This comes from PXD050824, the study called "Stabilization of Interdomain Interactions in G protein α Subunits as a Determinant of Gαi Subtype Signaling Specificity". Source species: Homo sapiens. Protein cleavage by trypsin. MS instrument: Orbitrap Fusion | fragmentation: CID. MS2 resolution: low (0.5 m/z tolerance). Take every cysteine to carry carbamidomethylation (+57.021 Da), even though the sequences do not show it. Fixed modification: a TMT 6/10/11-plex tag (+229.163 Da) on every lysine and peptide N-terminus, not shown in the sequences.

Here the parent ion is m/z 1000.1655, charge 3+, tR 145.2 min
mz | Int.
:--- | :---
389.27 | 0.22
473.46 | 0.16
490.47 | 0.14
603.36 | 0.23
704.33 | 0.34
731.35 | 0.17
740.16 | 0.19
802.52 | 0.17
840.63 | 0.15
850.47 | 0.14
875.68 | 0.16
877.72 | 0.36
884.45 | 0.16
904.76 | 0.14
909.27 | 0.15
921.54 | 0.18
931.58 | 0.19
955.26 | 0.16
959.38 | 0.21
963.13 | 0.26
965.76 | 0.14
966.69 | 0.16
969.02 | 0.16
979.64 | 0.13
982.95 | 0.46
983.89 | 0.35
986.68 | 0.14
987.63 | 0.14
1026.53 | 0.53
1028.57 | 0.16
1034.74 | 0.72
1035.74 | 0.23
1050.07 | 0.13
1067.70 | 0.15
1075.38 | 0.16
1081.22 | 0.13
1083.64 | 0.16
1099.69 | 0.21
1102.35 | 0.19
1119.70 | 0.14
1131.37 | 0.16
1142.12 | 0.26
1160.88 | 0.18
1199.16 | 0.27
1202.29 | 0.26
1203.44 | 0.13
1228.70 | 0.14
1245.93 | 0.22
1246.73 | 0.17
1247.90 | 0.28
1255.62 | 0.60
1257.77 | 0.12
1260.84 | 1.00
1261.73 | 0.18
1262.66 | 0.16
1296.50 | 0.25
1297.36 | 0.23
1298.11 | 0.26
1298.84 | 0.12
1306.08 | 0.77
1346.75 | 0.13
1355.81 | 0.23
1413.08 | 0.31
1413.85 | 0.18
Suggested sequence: YCGQLQM(diox)IQEQISNLEAQITDVR - 85%
Calculated monoisotopic mass: 2997.4739 Da
Error: +0.3 ppm
Backbone bonds with an ion: 10 of 22
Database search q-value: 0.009
Protein: Keratin, type I cytoskeletal 9 (KRT9, P35527)
Position in protein: 405-427
Taxon: Homo sapiens
Measured neutral mass: 2997.475 Da
Residues whose order the peaks leave open: Y1-Q4, L5-Q6, M7-I8, Q9-I12, S13-L15, I19-T20, D21-V22
Annotation: {"389.27": "y3", "603.36": "y5", "731.35": "y6", "802.52": "y7", "877.72": "b12(2+)", "931.58": "y8", "969.02": "b14-H2O(2+)", "979.64": "b6", "1026.53": "y9-H2O", "1034.74": "b15(2+)", "1131.37": "y19(2+)", "1255.62": "b8", "1306.08": "b20(2+)", "1413.08": "b22(2+)"}